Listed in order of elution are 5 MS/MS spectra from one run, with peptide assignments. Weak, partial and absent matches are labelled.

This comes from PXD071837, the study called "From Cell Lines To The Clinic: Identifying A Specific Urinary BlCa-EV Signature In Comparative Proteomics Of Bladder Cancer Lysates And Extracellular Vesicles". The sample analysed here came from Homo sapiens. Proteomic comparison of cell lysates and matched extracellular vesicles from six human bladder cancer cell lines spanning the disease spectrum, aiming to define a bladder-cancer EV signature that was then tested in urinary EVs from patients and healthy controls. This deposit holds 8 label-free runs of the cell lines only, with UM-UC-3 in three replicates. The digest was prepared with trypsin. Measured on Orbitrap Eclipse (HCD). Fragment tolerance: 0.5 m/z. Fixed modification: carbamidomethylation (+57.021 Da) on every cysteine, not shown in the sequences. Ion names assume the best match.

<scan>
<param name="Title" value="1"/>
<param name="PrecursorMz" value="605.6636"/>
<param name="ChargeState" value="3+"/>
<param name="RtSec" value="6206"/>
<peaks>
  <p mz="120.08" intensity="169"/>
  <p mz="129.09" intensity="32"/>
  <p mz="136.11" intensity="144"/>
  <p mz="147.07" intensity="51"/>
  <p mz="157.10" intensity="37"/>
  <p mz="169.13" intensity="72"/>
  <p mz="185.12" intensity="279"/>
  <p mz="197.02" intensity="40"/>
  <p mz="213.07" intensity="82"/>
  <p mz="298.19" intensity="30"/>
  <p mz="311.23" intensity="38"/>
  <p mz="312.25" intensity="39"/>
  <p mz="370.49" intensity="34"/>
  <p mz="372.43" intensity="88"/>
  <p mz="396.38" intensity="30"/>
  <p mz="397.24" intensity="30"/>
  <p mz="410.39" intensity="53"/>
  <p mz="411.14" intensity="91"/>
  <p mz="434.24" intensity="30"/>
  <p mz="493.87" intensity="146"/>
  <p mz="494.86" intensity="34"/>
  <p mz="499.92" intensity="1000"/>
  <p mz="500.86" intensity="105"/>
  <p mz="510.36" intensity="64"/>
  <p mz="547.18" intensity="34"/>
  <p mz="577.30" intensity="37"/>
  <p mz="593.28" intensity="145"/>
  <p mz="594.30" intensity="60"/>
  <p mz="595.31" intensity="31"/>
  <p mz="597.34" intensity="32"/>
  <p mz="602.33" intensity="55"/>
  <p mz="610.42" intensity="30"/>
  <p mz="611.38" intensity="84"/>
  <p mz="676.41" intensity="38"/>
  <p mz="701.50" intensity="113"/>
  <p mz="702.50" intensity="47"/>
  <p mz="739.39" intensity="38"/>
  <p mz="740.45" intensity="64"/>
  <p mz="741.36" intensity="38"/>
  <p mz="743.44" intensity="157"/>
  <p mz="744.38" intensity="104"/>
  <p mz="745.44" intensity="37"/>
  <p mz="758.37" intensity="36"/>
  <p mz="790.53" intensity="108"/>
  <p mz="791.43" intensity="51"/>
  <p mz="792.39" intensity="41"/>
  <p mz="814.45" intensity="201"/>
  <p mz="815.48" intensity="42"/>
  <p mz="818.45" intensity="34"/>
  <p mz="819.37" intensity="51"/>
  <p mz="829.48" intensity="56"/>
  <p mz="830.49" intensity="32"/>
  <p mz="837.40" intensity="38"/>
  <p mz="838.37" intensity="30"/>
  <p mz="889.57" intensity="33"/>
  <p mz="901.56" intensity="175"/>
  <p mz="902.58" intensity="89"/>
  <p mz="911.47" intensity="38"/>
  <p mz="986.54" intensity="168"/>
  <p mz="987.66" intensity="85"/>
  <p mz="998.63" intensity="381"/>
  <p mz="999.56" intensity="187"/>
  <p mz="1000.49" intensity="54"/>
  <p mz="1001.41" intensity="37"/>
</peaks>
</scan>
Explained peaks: none
Interpretation: unassigned

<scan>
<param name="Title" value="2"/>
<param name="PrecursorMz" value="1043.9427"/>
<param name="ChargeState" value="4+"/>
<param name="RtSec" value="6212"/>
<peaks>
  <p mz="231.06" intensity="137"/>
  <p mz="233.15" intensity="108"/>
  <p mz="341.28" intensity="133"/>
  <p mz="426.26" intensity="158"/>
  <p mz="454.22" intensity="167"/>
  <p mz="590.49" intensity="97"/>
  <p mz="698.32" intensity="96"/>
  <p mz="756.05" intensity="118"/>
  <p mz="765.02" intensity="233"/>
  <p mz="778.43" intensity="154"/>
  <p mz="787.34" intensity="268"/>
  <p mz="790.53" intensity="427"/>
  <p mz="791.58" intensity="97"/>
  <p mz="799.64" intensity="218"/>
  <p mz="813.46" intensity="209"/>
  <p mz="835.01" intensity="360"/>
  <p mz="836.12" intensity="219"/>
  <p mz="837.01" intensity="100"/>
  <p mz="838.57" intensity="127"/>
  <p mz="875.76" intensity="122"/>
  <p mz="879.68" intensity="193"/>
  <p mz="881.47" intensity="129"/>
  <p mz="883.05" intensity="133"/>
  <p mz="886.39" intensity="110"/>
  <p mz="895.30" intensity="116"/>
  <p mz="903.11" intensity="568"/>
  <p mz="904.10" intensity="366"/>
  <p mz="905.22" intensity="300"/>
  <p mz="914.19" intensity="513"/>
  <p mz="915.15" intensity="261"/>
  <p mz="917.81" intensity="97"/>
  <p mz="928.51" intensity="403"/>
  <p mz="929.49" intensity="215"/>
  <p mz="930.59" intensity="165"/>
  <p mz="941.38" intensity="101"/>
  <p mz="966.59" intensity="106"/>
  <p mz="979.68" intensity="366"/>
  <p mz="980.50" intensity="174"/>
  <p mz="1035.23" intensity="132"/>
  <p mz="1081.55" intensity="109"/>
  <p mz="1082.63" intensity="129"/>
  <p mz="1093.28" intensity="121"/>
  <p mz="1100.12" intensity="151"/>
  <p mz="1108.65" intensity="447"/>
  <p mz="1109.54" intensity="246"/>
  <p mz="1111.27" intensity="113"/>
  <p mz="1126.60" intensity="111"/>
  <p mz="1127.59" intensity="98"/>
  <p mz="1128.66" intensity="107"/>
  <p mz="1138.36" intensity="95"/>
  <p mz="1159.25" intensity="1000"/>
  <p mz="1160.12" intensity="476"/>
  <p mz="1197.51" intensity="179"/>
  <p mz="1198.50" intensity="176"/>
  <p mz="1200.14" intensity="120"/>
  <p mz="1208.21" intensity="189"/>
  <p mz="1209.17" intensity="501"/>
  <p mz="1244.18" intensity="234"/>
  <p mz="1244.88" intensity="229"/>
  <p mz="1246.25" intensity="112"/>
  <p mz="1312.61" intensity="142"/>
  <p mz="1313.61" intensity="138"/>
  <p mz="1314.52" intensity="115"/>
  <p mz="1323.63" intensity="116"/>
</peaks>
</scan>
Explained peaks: 233.15: y2 +VD | 778.43: y6 | 966.59: y8 +TS | 1081.55: y9 +D | 914.19: y16(2+) | 1159.25: y20(2+) | 1244.18: y22(2+) +AV | 341.28: b4 | 454.22: b5 +I | 698.32: b7 +DE | 813.46: b8 +D | 928.51: b9 +D | 1126.60: b11 +PT | 1197.51: b12 +A | 1312.61: b13 +D | 979.68: b20(2+) | 1108.65: y19(2+) or b22(2+) | 929.49: b9 13C | 1127.59: b11 13C | 1313.61: b13 13C
Interpretation: LGLGIDEDDPTADDTSAAVTEEMPPLEGDDDTSRMEEVD with a sodium ion in place of a proton (+21.982 Da); the site is not settled
Estimated probability: 40%
Could also be: anything else (60%)

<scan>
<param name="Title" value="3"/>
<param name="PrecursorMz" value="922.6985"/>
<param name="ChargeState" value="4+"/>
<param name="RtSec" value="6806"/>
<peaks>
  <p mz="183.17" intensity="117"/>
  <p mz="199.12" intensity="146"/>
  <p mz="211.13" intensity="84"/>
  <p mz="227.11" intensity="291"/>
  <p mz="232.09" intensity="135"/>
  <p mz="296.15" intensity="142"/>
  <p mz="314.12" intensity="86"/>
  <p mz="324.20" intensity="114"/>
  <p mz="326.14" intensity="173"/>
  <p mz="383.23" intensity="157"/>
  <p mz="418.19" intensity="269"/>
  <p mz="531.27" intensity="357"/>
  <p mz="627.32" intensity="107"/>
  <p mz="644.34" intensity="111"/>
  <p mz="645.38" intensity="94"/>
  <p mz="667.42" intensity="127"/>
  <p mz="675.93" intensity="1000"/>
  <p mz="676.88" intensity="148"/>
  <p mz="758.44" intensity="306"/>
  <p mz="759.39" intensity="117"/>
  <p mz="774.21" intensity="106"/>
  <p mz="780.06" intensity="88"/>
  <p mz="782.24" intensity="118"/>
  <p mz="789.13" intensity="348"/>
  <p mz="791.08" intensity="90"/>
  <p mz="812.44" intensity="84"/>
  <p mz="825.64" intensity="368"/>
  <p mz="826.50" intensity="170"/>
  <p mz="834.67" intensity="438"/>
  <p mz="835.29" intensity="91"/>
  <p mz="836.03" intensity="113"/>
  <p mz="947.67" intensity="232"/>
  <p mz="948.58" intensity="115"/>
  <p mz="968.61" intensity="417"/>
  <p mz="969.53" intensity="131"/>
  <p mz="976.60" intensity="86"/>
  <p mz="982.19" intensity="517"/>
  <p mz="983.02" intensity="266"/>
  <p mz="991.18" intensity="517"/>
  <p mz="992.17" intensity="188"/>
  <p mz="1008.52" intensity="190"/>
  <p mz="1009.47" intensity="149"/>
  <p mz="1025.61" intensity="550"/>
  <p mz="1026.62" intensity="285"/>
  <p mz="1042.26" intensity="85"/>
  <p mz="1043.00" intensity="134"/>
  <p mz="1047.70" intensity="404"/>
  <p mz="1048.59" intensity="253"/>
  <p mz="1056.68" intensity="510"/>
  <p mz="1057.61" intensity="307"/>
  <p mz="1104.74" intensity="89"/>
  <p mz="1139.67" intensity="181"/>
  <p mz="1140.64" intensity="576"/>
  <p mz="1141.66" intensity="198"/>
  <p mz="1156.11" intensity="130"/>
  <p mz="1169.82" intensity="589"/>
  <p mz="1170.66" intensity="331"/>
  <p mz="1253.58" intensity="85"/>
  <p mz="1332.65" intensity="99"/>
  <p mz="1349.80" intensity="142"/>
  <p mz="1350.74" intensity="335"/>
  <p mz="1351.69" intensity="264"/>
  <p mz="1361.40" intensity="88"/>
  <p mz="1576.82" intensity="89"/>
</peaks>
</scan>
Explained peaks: 232.09: y2 +GR | 418.19: y4 +GE | 531.27: y5 +L | 644.34: y6 +I | 758.44: y7 +N | 968.61: y9 +PI | 1025.61: y10 +G | 1140.64: y11 +N(+0.98) | 1253.58: y12 +L | 1350.74: y13 +P | 675.93: y13(2+) | 1576.82: y15 +PE | 789.13: y15(2+) | 314.12: b5(2+) | 791.08: b13(2+) | 834.67: b14(2+) +S | 947.67: b16(2+) +PE | 991.18: b17(2+) +S | 1056.68: b18(2+) +M | 1169.82: b20(2+) +PE | 812.44: b21(3+) +P | 982.19: b17-18(2+) | 1047.70: b18-18(2+) | 774.21: b6 or b20-18(3+) | 780.06: b20(3+) or y15-18(2+) | 1008.52: b8 or y10-17 | 759.39: y7 13C | 969.53: y9 13C | 1026.62: y10 13C | 1141.66: y11 13C | 1351.69: y13 13C
Interpretation: MTEQHFPHPIQSFSPESMPEPLN(+0.98)GPINILGEGR
Estimated probability: 90%
Chemical formula: C163H247N43O51S2
Calculated monoisotopic mass: 3686.7498 Da
Mass error: +4.1 ppm
Bonds covered: 16 of 32
Species: Homo sapiens
Order not shown by the fragments: M1-H5, F6-F13, P15-E16, P19-E20, P25-I26, G30-E31, G32-R33

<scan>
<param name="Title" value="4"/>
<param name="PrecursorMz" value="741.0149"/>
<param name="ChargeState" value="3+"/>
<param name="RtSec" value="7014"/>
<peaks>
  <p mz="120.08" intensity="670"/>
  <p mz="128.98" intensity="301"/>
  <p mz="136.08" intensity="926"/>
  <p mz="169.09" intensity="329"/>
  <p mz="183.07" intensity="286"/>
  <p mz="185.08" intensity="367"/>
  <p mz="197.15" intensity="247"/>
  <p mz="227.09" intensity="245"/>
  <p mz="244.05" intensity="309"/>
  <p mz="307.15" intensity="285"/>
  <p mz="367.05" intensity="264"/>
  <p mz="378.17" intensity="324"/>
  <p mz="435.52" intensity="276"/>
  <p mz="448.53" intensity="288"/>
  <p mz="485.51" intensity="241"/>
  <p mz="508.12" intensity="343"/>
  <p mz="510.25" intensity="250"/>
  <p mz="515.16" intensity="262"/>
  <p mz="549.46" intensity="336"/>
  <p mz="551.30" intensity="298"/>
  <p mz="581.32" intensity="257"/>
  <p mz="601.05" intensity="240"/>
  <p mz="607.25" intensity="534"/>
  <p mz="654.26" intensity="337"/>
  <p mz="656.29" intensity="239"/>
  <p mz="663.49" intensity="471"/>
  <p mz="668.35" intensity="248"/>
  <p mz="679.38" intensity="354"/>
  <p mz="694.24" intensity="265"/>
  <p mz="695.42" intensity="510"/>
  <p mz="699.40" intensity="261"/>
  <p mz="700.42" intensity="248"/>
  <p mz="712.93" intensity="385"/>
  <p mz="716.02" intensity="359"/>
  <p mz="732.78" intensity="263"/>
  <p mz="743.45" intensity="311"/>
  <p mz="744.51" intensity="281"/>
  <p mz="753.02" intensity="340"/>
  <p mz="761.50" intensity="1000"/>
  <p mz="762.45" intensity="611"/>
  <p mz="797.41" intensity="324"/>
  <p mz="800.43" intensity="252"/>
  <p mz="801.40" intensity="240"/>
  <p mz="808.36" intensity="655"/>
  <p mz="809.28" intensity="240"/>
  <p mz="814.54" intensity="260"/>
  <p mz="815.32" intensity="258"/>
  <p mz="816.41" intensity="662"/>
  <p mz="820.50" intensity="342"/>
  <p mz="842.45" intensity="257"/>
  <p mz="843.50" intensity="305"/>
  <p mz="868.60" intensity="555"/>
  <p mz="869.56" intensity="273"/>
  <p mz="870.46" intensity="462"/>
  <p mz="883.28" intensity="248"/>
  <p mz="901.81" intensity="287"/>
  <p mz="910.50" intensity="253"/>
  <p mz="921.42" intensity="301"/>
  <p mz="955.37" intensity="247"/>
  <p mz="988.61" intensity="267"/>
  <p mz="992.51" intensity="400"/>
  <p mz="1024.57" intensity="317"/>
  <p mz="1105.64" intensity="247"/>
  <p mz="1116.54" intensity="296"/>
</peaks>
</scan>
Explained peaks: 607.25: y5 | 485.51: y8(2+) +SFK | 549.46: y9(2+) +K | 743.45: b14(2+) | 169.09: b2-18 | 227.09: y2-17 or b3-17 | 244.05: y2 or b3 | 120.08: F immonium | 136.08: Y immonium
Interpretation: SVGCACPGCSSKSFKLYSPK with an M+1 precursor
Estimated probability: 35%
Could also be: anything else (65%)

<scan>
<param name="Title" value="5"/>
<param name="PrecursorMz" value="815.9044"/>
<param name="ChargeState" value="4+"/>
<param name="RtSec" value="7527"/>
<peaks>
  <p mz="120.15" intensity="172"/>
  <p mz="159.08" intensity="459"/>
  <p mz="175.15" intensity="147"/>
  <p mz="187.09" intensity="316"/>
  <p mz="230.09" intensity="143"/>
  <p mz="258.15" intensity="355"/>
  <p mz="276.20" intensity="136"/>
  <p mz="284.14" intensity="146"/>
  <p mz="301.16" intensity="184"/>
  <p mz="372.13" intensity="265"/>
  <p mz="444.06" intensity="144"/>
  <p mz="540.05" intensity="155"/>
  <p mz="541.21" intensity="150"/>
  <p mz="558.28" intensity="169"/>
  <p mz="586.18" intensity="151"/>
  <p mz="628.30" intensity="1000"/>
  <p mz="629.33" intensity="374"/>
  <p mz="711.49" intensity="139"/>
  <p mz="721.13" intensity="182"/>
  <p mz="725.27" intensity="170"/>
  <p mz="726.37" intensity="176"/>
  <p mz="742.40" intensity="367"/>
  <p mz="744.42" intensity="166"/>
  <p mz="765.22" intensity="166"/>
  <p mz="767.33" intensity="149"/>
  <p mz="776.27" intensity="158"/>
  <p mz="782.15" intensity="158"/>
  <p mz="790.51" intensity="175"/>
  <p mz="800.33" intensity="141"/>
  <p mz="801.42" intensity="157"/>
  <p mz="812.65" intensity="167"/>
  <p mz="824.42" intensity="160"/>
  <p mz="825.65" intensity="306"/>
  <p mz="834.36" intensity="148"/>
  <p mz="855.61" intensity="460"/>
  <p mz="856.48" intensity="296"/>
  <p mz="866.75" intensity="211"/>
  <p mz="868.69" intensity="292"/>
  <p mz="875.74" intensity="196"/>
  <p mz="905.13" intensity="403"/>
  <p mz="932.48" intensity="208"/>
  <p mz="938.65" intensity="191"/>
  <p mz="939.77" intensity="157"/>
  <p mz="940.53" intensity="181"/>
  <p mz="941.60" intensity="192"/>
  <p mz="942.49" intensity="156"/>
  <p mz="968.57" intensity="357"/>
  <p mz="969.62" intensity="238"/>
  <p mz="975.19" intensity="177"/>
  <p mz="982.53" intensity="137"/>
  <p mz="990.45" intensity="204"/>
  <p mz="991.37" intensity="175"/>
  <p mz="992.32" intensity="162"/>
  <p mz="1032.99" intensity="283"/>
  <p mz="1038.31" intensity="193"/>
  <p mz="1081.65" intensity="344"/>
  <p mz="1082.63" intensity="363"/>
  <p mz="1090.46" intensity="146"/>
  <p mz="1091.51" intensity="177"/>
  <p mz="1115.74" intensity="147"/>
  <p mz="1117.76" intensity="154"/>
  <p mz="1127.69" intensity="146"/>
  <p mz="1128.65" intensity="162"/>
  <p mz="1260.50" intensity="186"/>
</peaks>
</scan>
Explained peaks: none
Interpretation: unknown